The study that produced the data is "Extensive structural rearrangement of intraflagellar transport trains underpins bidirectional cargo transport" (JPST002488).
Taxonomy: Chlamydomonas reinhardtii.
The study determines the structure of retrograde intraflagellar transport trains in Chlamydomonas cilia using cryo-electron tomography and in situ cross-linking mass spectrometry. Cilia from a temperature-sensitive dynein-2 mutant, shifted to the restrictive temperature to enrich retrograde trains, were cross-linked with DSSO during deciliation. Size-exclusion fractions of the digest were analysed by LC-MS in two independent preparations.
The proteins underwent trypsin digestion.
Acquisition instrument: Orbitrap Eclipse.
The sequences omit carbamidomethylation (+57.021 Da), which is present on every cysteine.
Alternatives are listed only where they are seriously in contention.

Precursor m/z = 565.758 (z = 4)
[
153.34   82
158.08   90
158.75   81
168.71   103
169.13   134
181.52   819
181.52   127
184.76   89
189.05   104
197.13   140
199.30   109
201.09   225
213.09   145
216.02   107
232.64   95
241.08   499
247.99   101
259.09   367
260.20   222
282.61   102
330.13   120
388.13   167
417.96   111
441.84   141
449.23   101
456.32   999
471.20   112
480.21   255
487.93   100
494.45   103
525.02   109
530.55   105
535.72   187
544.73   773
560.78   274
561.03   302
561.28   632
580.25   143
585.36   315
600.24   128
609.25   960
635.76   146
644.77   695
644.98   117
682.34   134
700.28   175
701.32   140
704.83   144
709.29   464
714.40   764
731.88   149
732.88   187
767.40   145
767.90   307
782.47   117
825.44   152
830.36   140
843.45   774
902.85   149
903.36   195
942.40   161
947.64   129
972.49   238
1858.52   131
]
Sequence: RKADDDEEEEAEEEEPVIK, 0.99
Mods: none
Elemental formula: C92H146N24O42
Explained intensity: 62%
Bonds covered: 11 of 18
Protein: RRM domain-containing protein (CHLRE_06g275100v5, A0A2K3DNK6)
Peak labels: y2 +IK (260.20) | y4 +PV (456.32) | y5 +E (585.36) | y6 +E (714.40) | y7 +E (843.45) | y8 +E (972.49) | b6 (701.32) | b7 +E (830.36) | b8²⁺ +E (480.21) | b9²⁺ +E (544.73) | b10²⁺ +E (609.25) | b11²⁺ +A (644.77) | b12²⁺ +E (709.29) | b15²⁺ +EEE (902.85) | y7-H2O (825.44) | b8-H2O²⁺ (471.20) | b9-H2O²⁺ (535.72) | b10-H2O²⁺ (600.24) | b11-H2O²⁺ (635.76) | b12-H2O²⁺ (700.28) | int. PV-CO (169.13) | int. PV (197.13) | int. EA (201.09) | int. EE-H2O (241.08) | int. EE (259.09) | int. EEA (330.13) | int. EEE (388.13) | b15²⁺ isotope (903.36)